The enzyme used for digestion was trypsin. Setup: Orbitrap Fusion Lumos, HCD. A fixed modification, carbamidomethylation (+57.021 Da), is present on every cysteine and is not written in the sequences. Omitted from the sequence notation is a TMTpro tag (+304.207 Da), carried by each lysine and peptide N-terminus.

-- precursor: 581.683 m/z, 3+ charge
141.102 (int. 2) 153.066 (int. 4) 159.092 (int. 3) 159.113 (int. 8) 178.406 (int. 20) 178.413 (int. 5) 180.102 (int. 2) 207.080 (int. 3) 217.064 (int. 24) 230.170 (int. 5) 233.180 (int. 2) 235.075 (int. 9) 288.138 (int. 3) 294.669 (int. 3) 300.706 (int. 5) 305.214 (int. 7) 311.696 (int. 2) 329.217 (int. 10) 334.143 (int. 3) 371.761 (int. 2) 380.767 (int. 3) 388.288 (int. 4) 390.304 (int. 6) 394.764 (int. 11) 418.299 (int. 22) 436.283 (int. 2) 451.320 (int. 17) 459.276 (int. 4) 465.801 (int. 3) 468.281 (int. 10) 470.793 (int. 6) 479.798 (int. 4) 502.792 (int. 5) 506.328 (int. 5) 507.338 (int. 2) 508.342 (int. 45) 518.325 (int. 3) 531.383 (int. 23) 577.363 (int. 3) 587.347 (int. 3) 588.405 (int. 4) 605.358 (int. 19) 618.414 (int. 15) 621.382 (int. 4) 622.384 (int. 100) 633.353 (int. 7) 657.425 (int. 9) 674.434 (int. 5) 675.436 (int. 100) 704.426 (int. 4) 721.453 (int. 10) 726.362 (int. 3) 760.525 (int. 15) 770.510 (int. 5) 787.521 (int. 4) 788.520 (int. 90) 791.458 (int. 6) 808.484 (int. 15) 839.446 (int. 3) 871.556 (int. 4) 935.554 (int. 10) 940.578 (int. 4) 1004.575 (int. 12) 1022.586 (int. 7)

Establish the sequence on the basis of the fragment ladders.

For the precursor at m/z 581.683 in charge state 3+, the neutral mass is 1742.027 Da.

y fragments, read from the C-terminus, starting with one water and one proton (19.018):
y1 451.320: +432.302 = K(+304.21)
y2 508.342: +57.022 = G
y3 622.384: +114.042 = N
y4 721.453: +99.069 = V
y5 808.484: +87.031 = S
Mass difference, last y ion to MH+: 934.55 = an unread stretch

b series from the N-terminal end, starting value H+ (1.007):
b1 418.299: +417.292 = L/I with the terminal +304.21
b2 531.383: +113.084 = L/I
b3 618.414: +87.031 = S
b4 675.436: +57.022 = G
b5 788.520: +113.084 = L/I
b6 935.554: +147.034 = M(+15.99)
b7 1022.586: +87.032 = S

The peptide that matches is ILSGIM[Oxidation]SVNGK, with a calculated mass of 1742.026 Da. The masses do not tell L from I, so that choice is not read from the ladders.

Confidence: very strong
Marked peaks: 622.384: y3 | 675.436: b4 | 788.520: b5 | 508.342: y2 | 217.064: internal M[Oxidation]S-H2O | 531.383: b2 | 418.299: b1 | 605.358: y3-NH3 | 451.320: y1 | 808.484: y5 | 760.525: a5 | 618.414: b3 | 1004.575: b7-H2O | 721.453: y4 | 935.554: b6 | 657.425: b4-H2O | 235.075: internal M[Oxidation]S | 1022.586: b7 | 305.214: tag ion | 791.458: y5-NH3 | 390.304: a1 | 770.510: b5-H2O | 871.556: b6-CH4SO | 704.426: y4-NH3 | 207.080: internal M[Oxidation]S-CO | 334.143: internal M[Oxidation]SV | 311.696: y3(2+)